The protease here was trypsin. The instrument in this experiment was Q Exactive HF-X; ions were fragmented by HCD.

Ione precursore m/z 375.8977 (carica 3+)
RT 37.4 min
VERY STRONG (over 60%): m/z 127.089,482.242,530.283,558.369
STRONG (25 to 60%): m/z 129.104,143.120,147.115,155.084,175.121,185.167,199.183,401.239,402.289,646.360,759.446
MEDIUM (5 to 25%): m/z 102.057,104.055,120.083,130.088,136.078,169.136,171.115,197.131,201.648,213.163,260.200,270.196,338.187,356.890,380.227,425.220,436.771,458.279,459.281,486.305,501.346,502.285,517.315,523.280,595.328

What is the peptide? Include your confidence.
GPVILEDVRK 0.99

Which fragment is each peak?
147.115  y1
402.289  y3
201.648  y3(2+)
517.315  y4
646.360  y5
759.446  y6
380.227  y6(2+)
436.771  y7(2+)
486.305  y8(2+)
356.890  y9(3+)
155.084  b2
129.104  y1-H2O
130.088  y1-NH3
127.089  a2
102.057  Imm-E